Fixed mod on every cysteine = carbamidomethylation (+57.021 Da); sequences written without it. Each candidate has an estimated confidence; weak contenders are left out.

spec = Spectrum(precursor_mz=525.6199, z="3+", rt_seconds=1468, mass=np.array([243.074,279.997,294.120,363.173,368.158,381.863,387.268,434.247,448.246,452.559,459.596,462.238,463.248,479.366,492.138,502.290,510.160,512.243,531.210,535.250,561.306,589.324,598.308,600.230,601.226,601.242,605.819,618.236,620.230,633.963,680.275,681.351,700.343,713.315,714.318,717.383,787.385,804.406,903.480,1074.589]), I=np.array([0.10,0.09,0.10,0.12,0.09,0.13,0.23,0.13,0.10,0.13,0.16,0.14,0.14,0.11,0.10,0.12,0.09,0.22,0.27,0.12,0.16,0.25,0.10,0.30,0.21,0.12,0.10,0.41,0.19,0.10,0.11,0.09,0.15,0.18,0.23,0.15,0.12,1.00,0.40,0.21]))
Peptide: PLPGHAVVSQSDVLR, 99%
Modified residues: none
Precursor error: -12.5 ppm
Intensity explained: 40%
Bonds covered: 7 of 14
Fragment assignments: y7 at 804.406; y8 at 903.480; y5 at 589.324; y3 at 387.268; int. PGHAVV at 561.306; y6 at 717.383; y6-NH3 at 700.343; int. PGHAV at 462.238; int. PGHA at 363.173; y7-NH3 at 787.385; y4 at 502.290; y11++ at 605.819

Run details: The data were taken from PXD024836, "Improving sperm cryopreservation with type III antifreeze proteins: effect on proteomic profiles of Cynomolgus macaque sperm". Conditions of this sample: organism: Macaca fascicularis; material: sperm. Digestion protease: trypsin. Spectra were acquired on timsTOF Pro.